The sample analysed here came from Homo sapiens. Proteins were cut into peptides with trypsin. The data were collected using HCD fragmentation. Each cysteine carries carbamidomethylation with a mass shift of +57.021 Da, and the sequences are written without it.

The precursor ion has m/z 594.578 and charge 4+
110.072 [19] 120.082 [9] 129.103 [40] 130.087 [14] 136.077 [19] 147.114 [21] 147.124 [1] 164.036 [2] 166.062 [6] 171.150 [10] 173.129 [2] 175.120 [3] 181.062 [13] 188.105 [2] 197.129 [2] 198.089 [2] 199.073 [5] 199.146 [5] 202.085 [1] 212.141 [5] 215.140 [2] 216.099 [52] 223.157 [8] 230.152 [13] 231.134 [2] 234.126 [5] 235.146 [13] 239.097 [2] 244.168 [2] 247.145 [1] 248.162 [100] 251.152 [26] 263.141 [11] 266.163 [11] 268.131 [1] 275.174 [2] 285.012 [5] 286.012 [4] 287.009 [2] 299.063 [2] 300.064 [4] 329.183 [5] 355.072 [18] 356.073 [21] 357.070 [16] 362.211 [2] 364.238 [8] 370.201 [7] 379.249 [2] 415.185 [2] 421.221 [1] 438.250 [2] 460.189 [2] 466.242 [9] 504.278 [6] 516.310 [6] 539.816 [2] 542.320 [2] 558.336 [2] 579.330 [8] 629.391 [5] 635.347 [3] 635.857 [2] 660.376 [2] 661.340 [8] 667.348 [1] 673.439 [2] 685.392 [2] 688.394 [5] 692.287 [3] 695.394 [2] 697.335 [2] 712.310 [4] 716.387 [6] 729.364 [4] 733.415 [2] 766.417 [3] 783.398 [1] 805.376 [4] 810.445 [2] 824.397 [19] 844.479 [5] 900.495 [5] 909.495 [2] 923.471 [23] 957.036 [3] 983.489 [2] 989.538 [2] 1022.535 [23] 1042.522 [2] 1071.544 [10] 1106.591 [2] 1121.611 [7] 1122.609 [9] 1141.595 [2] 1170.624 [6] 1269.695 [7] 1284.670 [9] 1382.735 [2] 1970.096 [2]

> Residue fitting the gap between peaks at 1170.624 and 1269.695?
The spacing of 99.071 matches valine (V), whose residue mass is 99.068.

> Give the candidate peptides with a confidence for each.
1. SQIHLHKYVVVYFREIDTK: 99%

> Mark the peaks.
mz,ion
248.16,y2
216.10,b2
129.10,y1-H2O
251.15,IH internal
147.11,y1
110.07,immonium H
136.08,immonium Y
130.09,y1-NH3
230.15,y2-H2O
235.15,YV-CO internal
266.16,HK internal
263.14,YV internal
1071.54,y8
171.15,VV-CO internal
120.08,immonium F
466.24,b4
364.24,IHL internal
223.16,IH-CO internal
579.33,b5
1269.70,y10
716.39,b6
504.28,b8++
1170.62,y9
516.31,HLHK internal
199.07,b2-NH3
688.39,a6
199.15,VV internal
329.18,b3
844.48,b7
766.42,y12++
635.35,y10++
1106.59,b18-NH3++
362.21,YVV internal
438.25,a4
188.11,a2
989.54,b8-H2O
379.25,LHK internal
198.09,b2-H2O
231.13,y2-NH3

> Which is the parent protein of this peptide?
Interleukin-17 receptor B (IL17RB, Q9NRM6), residues 436 to 454.

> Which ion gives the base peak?
At m/z 248.162: y2, corresponding to the last 2 residues (TK), charge 1+.

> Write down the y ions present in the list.
y1, y2, y8, y9, y10 and y12.

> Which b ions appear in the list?
b2, b3, b4, b5, b6, b7 and b8.